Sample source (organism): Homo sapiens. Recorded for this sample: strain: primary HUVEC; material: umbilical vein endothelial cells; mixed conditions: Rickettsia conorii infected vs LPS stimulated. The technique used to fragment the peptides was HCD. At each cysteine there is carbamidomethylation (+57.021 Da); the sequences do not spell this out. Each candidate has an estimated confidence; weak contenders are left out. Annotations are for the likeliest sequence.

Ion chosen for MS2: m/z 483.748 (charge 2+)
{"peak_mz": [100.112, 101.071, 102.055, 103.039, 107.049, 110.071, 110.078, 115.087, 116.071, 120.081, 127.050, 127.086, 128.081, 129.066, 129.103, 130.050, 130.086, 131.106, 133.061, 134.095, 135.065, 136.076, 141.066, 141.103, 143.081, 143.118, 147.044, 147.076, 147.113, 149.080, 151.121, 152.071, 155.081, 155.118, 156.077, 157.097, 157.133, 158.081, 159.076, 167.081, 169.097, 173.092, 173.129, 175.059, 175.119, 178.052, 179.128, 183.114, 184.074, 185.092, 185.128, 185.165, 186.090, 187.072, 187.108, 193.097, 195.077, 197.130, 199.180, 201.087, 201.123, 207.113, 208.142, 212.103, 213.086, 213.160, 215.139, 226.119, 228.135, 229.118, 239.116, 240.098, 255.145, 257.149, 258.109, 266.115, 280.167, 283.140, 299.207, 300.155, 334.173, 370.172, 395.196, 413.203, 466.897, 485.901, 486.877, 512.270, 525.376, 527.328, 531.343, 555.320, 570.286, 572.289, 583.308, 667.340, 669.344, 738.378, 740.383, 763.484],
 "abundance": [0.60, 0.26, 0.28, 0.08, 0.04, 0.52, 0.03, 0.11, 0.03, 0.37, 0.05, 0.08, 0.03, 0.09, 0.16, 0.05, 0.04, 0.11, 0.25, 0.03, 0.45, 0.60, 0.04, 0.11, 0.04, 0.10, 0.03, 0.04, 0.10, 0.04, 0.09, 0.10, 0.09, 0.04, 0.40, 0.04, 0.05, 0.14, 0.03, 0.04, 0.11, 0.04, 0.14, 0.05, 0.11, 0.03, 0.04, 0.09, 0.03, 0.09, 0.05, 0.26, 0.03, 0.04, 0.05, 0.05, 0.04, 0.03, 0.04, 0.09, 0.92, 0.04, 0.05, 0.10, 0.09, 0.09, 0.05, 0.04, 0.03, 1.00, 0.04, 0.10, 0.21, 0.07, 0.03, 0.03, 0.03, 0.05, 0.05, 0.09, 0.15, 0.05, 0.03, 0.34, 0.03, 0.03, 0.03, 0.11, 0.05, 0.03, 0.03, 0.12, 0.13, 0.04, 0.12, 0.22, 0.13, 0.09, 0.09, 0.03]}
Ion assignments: {"y1 +H": 156.077, "y2 +V": 255.145, "y3 +D": 370.172, "y5 +SL": 570.286, "y6 +P": 667.340, "y6^2": 334.173, "y7 +A": 738.378, "b2 +VE": 229.118, "b3 +A": 300.155, "a2": 201.123, "int(PSLD)": 413.203, "int(PSLDV)": 512.270, "imm. E": 102.055, "imm. H": 110.071}
Proposed sequence: VEAPSLDVH
Certainty: confident
Calculated monoisotopic mass: 965.4818 Da; Bond coverage: 6 of 8; Protein: Neuroblast differentiation-associated protein AHNAK (AHNAK, Q09666); Position in protein: 4949-4957